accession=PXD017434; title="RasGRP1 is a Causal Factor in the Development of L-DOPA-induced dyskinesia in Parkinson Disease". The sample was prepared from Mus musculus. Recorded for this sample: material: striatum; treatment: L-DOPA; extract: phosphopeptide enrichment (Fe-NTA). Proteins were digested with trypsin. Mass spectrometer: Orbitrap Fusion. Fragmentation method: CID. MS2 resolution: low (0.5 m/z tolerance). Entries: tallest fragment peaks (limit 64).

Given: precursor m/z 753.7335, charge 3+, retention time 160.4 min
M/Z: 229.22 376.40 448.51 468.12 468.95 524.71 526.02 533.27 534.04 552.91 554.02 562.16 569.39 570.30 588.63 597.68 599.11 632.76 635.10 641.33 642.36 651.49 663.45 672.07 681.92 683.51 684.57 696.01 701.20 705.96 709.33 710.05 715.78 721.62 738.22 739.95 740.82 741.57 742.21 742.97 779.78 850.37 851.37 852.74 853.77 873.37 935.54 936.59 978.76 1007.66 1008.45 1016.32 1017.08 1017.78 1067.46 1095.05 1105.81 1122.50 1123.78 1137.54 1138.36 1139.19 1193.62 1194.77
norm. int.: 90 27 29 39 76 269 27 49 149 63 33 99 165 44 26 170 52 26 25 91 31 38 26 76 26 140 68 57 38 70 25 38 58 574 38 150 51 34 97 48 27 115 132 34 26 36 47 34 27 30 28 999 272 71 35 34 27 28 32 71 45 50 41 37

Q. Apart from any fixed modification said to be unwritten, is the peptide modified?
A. Yes, report a TMT 6/10/11-plex tag on the N-terminus, phosphorylation on S13 and a TMT 6/10/11-plex tag on K15.

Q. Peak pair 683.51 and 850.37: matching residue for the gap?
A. Taking the difference yields 166.86, in agreement with serine (S) with phosphorylation, residue mass 167.00.

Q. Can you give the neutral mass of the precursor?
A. The expression (m/z − 1.00728) × 3 evaluates to 2258.179 Da.

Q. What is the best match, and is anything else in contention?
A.
  [TMT6plex]-TGMYVATLAGSQS[Phospho]PK[TMT6plex]PL, probability 98%

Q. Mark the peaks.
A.
* 229.22 = y2
* 683.51 = y4
* 850.37 = y5
* 1122.50 = y8
* 562.16 = y8^2
* 1193.62 = y9
* 534.04 = b8^2
* 1137.54 = b9
* 641.33 = b11^2
* 1016.32 = b15^2
* 935.54 = b7-H2O
* 524.71 = b8-H2O^2
* 569.39 = b9^2 or y3-NH3
* 597.68 = y9^2 or b10^2
* 739.95 = y12^2 or b13-H3PO4^2
* 684.57 = y4 iso1
* 1138.36 = b9 iso1

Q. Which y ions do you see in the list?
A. y2, y4, y5, y8 and y9.

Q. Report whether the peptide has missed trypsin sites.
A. None present.